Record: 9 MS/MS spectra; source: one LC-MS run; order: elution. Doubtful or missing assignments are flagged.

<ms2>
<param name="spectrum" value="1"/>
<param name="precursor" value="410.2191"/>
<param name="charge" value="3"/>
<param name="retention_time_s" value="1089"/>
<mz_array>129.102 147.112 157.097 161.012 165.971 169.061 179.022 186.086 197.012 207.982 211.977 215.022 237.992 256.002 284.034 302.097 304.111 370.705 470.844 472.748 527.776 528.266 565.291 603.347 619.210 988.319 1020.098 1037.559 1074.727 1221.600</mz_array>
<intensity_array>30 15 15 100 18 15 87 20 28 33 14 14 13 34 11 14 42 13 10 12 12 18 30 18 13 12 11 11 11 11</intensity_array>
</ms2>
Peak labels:
ion	m/z
y1+ +K	147.112
y5+	603.347
y6++ +H	370.705
y8++ +GF	472.748
y10++ +GQ	565.291
b2+ +VG	157.097
y9-H2O++	527.776
y9-NH3++	528.266
a2+	129.102
Match: VGQGFHEKAQK
Confidence: strong, 95%
Modifications: none; Formula: C54H85N17O16; Calculated mass: 1227.6360 Da; Cleavages seen: 6 of 10

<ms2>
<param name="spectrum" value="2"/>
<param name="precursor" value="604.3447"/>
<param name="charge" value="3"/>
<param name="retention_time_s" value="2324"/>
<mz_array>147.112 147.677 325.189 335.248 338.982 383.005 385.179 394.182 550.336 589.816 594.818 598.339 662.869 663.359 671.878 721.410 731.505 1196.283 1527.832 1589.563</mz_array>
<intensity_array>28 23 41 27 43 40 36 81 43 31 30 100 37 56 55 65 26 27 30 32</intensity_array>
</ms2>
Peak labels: none made
Match: not identified

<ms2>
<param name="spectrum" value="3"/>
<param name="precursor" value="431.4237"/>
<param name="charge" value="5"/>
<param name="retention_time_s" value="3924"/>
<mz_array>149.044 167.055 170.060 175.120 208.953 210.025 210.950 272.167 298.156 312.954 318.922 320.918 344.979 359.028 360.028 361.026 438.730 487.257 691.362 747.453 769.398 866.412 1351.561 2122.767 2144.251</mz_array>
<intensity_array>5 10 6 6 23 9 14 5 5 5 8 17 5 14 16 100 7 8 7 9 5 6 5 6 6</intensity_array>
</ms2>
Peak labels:
ion	m/z
y1+ +R	175.120
y6+	691.362
y8++ +AN	438.730
y9++ +P	487.257
b2-NH3+	298.156
Match: WKPYRYATNPANTSKAER
Confidence: weak, 60%

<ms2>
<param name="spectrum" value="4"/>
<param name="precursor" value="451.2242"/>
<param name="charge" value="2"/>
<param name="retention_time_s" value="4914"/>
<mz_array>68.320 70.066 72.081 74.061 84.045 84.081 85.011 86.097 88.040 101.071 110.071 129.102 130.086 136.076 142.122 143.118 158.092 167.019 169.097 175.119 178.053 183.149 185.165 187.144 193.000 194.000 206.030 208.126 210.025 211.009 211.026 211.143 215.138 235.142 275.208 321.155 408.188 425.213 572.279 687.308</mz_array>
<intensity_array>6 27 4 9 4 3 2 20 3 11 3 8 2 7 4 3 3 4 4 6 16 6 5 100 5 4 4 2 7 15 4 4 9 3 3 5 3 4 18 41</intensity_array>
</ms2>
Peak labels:
ion	m/z
y1+ +R	175.119
y3+ +SY	425.213
y4+ +F	572.279
y5+ +D	687.308
b2+ +TI	215.138
y1-NH3+	158.092
y2-NH3+	321.155
y3-NH3+	408.188
a1+	74.061
a2+	187.144
immonium L/I	86.097
immonium D	88.040
immonium Y	136.076
Match: TIDFSYR
Confidence: moderate, 75%

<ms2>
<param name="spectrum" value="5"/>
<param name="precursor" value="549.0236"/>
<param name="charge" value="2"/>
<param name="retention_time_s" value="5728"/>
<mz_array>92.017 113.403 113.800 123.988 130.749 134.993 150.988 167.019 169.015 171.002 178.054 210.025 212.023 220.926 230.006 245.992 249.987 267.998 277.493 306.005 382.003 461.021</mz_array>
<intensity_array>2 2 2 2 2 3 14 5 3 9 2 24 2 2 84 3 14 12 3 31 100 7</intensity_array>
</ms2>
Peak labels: none made
Match: unidentified

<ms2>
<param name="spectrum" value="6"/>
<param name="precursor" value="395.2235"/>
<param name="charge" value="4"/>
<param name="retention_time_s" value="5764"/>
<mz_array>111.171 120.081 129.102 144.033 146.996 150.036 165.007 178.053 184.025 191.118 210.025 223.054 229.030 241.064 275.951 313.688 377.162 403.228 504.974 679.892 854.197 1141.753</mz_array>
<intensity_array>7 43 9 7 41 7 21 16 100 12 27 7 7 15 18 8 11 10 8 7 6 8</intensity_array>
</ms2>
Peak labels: none made
Match: no peptide assigned

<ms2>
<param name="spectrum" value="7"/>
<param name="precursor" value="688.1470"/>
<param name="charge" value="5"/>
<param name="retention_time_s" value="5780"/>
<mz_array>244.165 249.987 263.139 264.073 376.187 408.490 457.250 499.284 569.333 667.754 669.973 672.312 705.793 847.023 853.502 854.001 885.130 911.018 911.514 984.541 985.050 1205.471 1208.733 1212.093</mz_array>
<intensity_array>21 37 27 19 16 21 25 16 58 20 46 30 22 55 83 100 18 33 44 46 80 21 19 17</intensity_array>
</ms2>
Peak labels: none made
Match: unassigned

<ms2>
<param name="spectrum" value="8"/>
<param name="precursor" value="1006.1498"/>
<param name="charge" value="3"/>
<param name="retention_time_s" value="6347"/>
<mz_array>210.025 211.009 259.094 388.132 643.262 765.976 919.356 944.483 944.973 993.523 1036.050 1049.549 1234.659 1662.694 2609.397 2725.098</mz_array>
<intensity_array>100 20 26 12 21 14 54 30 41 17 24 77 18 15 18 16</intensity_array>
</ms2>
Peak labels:
ion	m/z
y8+	919.356
b11+	1234.659
b17++	944.483
b19++ +PI	1049.549
y2-H2O+	259.094
y3-H2O+	388.132
int. PDATEE	643.262
Match: FRVLC(cam)SSGAKKPPSGWEPIPDATEEEE
Confidence: weak, 60%

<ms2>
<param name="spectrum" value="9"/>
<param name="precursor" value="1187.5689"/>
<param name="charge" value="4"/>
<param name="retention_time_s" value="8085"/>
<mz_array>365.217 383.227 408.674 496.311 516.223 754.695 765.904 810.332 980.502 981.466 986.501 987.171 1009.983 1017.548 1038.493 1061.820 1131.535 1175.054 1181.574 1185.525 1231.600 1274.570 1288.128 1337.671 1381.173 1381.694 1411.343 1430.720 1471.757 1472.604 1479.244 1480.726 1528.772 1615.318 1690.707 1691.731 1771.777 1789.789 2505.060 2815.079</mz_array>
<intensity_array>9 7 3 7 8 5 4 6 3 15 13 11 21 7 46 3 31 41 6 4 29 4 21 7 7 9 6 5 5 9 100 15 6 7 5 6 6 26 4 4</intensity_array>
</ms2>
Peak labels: none made
Match: no confident match

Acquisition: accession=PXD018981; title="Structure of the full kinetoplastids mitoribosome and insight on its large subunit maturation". The study's record names Leishmania tarentolae and Trypanosoma cruzi cruzi. Cleavage enzyme: trypsin. Acquisition instrument: Q Exactive.